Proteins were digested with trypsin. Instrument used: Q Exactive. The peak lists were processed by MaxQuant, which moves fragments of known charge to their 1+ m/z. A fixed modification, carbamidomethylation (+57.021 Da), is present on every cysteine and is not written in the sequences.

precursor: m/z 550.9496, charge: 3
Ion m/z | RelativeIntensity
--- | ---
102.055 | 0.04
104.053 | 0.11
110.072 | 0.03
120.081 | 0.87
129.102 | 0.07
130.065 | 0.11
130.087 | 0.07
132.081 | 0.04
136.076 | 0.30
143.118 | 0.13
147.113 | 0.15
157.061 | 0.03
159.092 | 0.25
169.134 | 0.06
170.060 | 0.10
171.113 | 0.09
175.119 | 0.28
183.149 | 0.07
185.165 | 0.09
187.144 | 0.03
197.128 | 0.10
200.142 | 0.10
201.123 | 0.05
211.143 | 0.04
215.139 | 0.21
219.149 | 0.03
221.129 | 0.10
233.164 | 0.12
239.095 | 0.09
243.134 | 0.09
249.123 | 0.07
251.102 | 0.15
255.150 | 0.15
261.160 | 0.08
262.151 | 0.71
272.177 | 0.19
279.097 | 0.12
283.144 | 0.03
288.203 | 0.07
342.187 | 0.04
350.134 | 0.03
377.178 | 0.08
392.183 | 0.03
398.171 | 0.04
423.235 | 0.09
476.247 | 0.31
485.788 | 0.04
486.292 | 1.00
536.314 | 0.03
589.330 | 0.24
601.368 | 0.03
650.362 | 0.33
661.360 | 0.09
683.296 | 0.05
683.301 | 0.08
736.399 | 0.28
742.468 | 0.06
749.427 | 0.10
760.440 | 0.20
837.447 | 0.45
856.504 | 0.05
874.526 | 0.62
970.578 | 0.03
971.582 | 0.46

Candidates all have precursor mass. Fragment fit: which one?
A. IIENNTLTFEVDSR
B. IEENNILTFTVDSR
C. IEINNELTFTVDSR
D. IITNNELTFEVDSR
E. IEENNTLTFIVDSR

E. The matched b and y ions number 4 for A, 5 for B, 5 for C, 4 for D and 8 for E.

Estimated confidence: almost certain
Peak assignments: 102.055: imm(E); 120.081: imm(F); 175.119: y1; 215.139: a2; 243.134: b2; 262.151: y2; 377.178: y3; 476.247: y4; 589.330: y5; 683.301: b6-18; 736.399: y6; 837.447: y7